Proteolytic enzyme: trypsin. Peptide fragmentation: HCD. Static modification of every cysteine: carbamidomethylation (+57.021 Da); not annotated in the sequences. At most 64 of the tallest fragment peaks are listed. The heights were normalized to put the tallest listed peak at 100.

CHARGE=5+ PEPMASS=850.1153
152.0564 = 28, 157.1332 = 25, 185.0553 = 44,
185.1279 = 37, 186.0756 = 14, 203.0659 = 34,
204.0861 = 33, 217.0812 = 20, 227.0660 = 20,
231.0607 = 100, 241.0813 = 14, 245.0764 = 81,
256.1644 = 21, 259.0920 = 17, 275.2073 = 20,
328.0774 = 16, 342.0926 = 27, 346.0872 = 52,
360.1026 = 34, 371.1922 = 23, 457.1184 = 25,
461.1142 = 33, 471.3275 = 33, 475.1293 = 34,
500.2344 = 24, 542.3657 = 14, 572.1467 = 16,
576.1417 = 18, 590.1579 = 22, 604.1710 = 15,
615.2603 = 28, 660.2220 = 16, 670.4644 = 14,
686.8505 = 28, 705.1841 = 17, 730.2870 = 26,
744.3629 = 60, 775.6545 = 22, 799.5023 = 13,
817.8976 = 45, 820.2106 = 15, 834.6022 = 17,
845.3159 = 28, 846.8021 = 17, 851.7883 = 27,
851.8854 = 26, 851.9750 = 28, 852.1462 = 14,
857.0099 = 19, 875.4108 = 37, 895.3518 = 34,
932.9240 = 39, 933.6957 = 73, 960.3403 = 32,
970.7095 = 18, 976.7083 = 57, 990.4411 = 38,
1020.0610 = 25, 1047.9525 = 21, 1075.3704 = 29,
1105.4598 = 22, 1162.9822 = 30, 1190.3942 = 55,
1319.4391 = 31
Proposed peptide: LAADEDDDDDDEEDDDEDDDDDDFDDEEAEEKAPVKK (prob. 99%)
PTMs: none
Elemental formula: C167H240N40O90
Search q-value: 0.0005
Residues whose order the peaks leave open: L1-A2, D16-E17, D26-E30, P34-V35
Fragment ions:
157.1332,a2
185.1279,b2
203.0659,int. DD-CO
217.0812,int. DE-CO
227.0660,int. DE-H2O
231.0607,int. DD
241.0813,int. EE-H2O
245.0764,int. DE
256.1644,b3
259.0920,int. EE
275.2073,y2
342.0926,int. DED-H2O
346.0872,int. DDD
360.1026,int. DED
371.1922,b4
461.1142,int. DDDD
471.3275,y4
475.1293,int. DEDD
500.2344,b5
542.3657,y5
615.2603,b6
670.4644,y6
686.8505,y12 2+
730.2870,b7
744.3629,y13 2+
775.6545,y20 3+
799.5023,y7
817.8976,y14 2+
845.3159,b8
857.0099,y22 3+
875.4108,y15 2+
895.3518,y23 3+
932.9240,y16 2+
933.6957,y24 3+
960.3403,b9
976.7083,y25 3+
990.4411,y17 2+
1047.9525,y18 2+
1075.3704,b10
1105.4598,y19 2+
1162.9822,y20 2+
1190.3942,b11
1319.4391,b12